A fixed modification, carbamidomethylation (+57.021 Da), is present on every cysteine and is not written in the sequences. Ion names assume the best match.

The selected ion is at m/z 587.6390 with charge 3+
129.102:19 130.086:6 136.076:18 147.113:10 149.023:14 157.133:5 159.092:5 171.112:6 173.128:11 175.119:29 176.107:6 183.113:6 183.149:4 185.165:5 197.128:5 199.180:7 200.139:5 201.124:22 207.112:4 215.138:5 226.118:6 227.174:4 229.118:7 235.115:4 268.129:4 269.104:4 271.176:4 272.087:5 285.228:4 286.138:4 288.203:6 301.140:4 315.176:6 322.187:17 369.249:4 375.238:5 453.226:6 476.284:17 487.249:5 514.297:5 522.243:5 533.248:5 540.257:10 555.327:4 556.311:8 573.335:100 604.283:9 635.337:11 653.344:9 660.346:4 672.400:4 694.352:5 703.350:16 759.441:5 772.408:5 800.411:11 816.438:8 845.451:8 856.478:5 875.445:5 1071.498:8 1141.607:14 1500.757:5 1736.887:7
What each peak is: 175.119 y1 +R | 288.203 y2 +I | 375.238 y3 +S | 476.284 y4 +T | 573.335 y5 +P | 672.400 y6 +V | 759.441 y7 +S | 845.451 y15++ | 322.187 b3 +ALH | 453.226 b4 +M | 540.257 b5 +S | 653.344 b6 +L | 800.411 b7 +F | 271.176 y2-NH3 | 555.327 y5-H2O | 556.311 y5-NH3 | 522.243 b5-H2O | 635.337 b6-H2O | 1071.498 b10-H2O | 157.133 a2 | 173.128 int(SL-CO) | 183.113 int(SL-H2O) | 197.128 int(VP) | 201.124 int(SL) | 268.129 int(PTS-H2O) | 269.104 int(HM) | 286.138 int(PTS)
Proposed peptides: {"ALHMSLFSDSVPTSIR": "high, 99%"}
Chemical formula: C77H125N21O24S | Theoretical neutral mass: 1759.8927 Da | Mass error: +1.4 ppm | Cleavages seen: 13 of 15 | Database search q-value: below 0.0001 | Precursor neutral mass: 1759.895 Da | Residues whose order the peaks leave open: L2-H3, S8-D9

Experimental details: Sample from Schistosoma mansoni. Conditions of this sample: material: male posterior third (back end); time: adult, 45 days after mouse infection; sex: male. Proteins were cut into peptides with trypsin.